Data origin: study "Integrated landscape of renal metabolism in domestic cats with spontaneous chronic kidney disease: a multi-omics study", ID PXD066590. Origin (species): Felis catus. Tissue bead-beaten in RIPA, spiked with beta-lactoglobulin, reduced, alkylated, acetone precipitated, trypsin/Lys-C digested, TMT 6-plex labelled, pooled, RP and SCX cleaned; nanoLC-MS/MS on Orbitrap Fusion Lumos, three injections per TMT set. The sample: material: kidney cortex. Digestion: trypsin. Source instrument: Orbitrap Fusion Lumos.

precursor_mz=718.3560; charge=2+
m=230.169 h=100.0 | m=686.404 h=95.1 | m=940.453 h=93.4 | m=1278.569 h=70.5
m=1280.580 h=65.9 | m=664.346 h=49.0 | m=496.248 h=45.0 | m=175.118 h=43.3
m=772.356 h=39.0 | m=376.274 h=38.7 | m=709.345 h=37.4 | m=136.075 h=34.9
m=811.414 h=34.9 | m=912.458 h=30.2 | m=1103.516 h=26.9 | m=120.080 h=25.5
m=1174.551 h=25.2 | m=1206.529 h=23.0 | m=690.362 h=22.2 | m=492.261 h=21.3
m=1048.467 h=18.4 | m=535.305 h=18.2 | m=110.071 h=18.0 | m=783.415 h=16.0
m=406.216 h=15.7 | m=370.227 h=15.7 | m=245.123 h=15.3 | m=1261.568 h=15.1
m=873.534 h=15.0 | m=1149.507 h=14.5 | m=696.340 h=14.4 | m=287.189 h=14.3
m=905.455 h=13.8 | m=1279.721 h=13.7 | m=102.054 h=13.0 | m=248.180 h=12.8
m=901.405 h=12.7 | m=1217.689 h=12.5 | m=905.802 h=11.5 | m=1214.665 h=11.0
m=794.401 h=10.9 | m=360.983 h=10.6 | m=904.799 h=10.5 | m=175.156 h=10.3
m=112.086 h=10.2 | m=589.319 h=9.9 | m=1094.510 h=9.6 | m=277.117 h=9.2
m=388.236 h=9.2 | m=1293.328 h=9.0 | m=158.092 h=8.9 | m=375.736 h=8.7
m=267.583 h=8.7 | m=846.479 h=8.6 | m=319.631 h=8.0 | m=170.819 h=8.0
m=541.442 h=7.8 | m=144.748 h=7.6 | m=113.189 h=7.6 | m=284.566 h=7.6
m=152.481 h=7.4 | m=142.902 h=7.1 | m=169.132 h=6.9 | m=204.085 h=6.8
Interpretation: [TMT6plex]-GTFEFEYASR, 99%
Elemental formula: C63[13C]4H95N14[15N]O20
Precursor mass error: -0.5 ppm
Backbone bonds with an ion: 9 of 9
Precursor neutral mass: 1434.697 Da
Peptide ends: one end was not made by the enzyme
Peaks accounted for:
m/z 230.169: tag ion
m/z 940.453: b6
m/z 664.346: b4
m/z 496.248: y4
m/z 175.118: y1
m/z 772.356: y6
m/z 709.345: precursor-H2O^2
m/z 136.075: imm. Y
m/z 811.414: b5
m/z 912.458: a6
m/z 1103.516: b7
m/z 120.080: imm. F
m/z 1174.551: b8
m/z 1048.467: y8
m/z 535.305: b3
m/z 783.415: a5
m/z 370.227: b2-H2O
m/z 245.123: y2-NH3
m/z 1149.507: y9
m/z 287.189: b1
m/z 102.054: imm. E
m/z 901.405: y7
m/z 112.086: imm. R-NH3
m/z 277.117: int(FE)
m/z 388.236: b2
m/z 158.092: y1-NH3